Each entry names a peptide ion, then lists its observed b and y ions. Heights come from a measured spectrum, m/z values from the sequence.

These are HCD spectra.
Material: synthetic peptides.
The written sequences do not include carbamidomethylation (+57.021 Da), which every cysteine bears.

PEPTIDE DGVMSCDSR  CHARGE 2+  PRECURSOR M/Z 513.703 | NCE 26
173.0557 7 b_2
175.1190 2 y_1
262.1510 11 y_2
272.1241 37 b_3
312.6239 1 y_5^2
377.1779 3 y_3
378.1442 9 y_6^2
403.1646 3 b_4
427.6784 2 y_7^2
456.1891 1 y_8^2
490.1966 1 b_5
537.2086 12 y_4
624.2406 63 y_5
755.2811 100 y_6
854.3495 2 y_7

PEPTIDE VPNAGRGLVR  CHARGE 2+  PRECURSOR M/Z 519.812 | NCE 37
175.1190 70 y_1
197.1284 6 b_2
274.1874 3 y_2
311.1714 3 b_3
329.2114 3 y_6^2
364.7299 4 y_7^2
383.2219 4 b_8^2
421.7514 4 y_8^2
444.2929 15 y_4
470.2778 100 y_9^2
595.3311 4 b_6
600.3940 21 y_5
657.4155 3 y_6
765.4366 14 b_8
842.4955 6 y_8
864.5050 17 b_9
939.5483 5 y_9

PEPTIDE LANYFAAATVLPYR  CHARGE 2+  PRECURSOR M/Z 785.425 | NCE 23
175.1190 3 y_1
185.1284 9 b_2
299.1714 39 b_3
338.1823 2 y_2
435.2350 100 y_3
462.2347 27 b_4
548.3191 55 y_4
554.8111 1 y_10^2
609.3031 25 b_5
636.3428 2 y_11^2
647.3875 25 y_5
680.3402 17 b_6
693.3643 5 y_12^2
728.8828 1 y_13^2
748.4352 48 y_6
751.3774 12 b_7
819.4723 52 y_7
822.4145 12 b_8
890.5094 60 y_8
923.4622 6 b_9
961.5466 77 y_9
1022.5306 5 b_10
1108.6150 55 y_10
1135.6146 8 b_11
1271.6783 11 y_11
1385.7212 4 y_12
1456.7583 1 y_13

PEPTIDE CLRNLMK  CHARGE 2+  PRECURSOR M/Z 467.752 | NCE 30
147.1128 84 y_1
272.6367 7 b_4^2
278.1533 25 y_2
329.1787 26 b_5^2
430.2231 4 b_3
544.2661 37 b_4
657.3501 100 b_5
661.3814 10 y_5
774.4655 3 y_6
788.3906 91 b_6

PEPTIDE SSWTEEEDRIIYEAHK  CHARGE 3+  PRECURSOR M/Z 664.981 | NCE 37
147.1128 58 y_1
175.0713 54 b_2
284.1717 100 y_2
355.2088 55 y_3
361.1506 9 b_3
484.2514 21 y_4
515.2957 17 y_8^2
572.8091 14 y_9^2
637.3304 22 y_10^2
647.3148 38 y_5
701.8517 32 y_11^2
760.3988 11 y_6
766.3730 35 y_12^2
816.8969 87 y_13^2
909.9365 18 y_14^2
1029.5840 5 y_8
1144.6110 9 y_9

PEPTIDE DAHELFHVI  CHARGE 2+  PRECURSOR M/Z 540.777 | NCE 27
132.1019 2 y_1
187.0713 1 b_2
231.1703 13 y_2
324.1302 13 b_3
368.2292 5 y_3
425.6957 100 b_7^2
447.7452 34 y_7^2
453.1729 10 b_4
475.2299 36 b_8^2
483.2638 9 y_8^2
515.2977 3 y_4
566.2569 11 b_5
628.3817 5 y_5
713.3253 29 b_6
757.4243 13 y_6
850.3842 22 b_7
894.4832 2 y_7
949.4526 1 b_8

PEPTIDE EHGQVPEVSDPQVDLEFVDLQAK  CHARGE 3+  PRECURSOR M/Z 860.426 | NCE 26
147.1128 7 y_1
218.1499 7 y_2
267.1088 7 b_2
346.2085 6 y_3
438.7141 7 b_8^2
452.1888 16 b_4
459.2926 16 y_4
551.2573 100 b_5
574.3195 28 y_5
588.2700 8 b_11^2
652.2993 26 b_12^2
673.3879 31 y_6
701.8335 23 b_13^2
751.3985 94 y_13^2
759.3470 31 b_14^2
777.3526 22 b_7
815.8890 16 b_15^2
820.4564 70 y_7
876.4210 31 b_8
880.4103 22 b_16^2
949.4989 63 y_8
963.4531 7 b_9
1015.0098 22 y_18^2
1062.5830 34 y_9
1078.4800 70 b_10
1177.6100 82 y_10
1276.6783 37 y_11
1303.5913 17 b_12
1501.7897 17 y_13

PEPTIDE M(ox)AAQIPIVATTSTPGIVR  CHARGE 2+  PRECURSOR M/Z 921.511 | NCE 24
175.1190 2 y_1
219.0798 9 b_2
290.1169 7 b_3
418.1755 28 b_4
531.2595 39 b_5
541.3456 7 y_5
642.3933 2 y_6
656.3852 4 y_13^2
830.4730 3 y_8
840.4648 3 b_8
931.5208 7 y_9
1002.5579 10 y_10
1101.6262 4 y_11
1311.7631 100 y_13
1424.8472 8 y_14
1552.9058 4 y_15

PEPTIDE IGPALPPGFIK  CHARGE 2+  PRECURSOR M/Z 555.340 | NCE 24
147.1128 21 y_1
171.1128 3 b_2
260.1969 10 y_2
268.1656 81 b_3
339.2027 10 b_4
421.7604 26 y_8^2
464.2867 4 y_4
549.3395 42 b_6
561.3395 100 y_5
703.4138 4 b_8
842.5134 79 y_8
850.4822 16 b_9
963.5662 13 b_10

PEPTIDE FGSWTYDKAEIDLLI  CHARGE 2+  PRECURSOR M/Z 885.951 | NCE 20
245.1860 28 y_2
478.2085 5 b_4
593.2642 5 b_10^2
649.8062 4 b_11^2
707.3197 94 b_12^2
763.8618 100 b_13^2
820.4037 44 b_14^2
985.4414 4 b_8
1056.4785 5 b_9
1185.5211 7 b_10
1293.6936 5 y_11
1298.6052 14 b_11
1413.6321 22 b_12
1526.7162 28 b_13

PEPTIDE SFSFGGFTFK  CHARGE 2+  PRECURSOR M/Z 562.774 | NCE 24
147.1128 2 y_1
235.1077 45 b_2
294.1812 2 y_2
322.1397 13 b_3
395.2289 2 y_3
402.2080 1 y_7^2
445.7240 6 y_8^2
469.2082 1 b_4
519.2582 4 y_9^2
526.2296 1 b_5
542.2973 1 y_4
599.3188 6 y_5
656.3402 33 y_6
730.3195 1 b_7
803.4086 25 y_7
831.3672 1 b_8
890.4407 100 y_8
978.4356 1 b_9
1037.5090 1 y_9